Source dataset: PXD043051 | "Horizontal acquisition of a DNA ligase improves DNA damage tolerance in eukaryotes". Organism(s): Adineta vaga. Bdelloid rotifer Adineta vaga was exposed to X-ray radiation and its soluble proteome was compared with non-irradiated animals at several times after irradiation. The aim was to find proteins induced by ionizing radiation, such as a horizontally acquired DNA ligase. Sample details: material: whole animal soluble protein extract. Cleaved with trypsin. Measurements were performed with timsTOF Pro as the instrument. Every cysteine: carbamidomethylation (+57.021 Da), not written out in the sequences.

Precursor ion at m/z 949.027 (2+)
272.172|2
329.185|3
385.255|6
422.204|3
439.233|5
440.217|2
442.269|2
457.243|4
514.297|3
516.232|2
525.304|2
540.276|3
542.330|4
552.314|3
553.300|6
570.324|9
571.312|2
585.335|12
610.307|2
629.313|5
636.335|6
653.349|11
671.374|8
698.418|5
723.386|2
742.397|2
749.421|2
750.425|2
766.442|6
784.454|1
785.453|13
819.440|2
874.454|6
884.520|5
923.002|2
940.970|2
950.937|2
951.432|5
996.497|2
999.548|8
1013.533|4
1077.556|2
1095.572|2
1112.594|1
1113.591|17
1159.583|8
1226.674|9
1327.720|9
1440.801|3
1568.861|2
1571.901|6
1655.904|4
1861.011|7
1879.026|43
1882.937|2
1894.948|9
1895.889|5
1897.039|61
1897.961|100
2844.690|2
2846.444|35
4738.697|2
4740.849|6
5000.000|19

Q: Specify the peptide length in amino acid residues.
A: It has 17 residues.

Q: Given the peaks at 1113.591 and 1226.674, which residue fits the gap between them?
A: Gap: 113.083 | Match: leucine or isoleucine (L/I) | Residue mass: 113.084

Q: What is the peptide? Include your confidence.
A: {"QLSQLTLNDVSLAELPR": "99%"}

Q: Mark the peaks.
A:
272.172,y2
329.185,b3
385.255,y3
439.233,b4-H2O
440.217,b4-NH3
442.269,internal-LSQL
457.243,b4
514.297,y4
542.330,a5
552.314,b5-H2O
553.300,b5-NH3
570.324,b5
585.335,y5
671.374,b6
698.418,y6
766.442,b7-H2O
784.454,b7
785.453,y7
819.440,y15-H2O++
884.520,y8
996.497,b9-NH3
999.548,y9
1013.533,b9
1095.572,b10-NH3
1112.594,b10
1113.591,y10
1226.674,y11
1327.720,y12
1440.801,y13
1568.861,y14
1655.904,y15
1897.039,precursor

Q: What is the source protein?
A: PDZ domain-containing protein (EDS130_LOCUS14904, A0A814GVU4, Adineta ricciae), residues 130 to 146 (not unique: other genes encoding it, 8).

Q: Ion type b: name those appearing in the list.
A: b3, b4, b5, b6, b7, b9 and b10.

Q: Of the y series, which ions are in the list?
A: y2, y3, y4, y5, y6, y7, y8, y9, y10, y11, y12, y13, y14 and y15.

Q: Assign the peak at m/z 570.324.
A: The m/z 570.324 peak is b5, meaning the first 5 residues (QLSQL), charge 1+.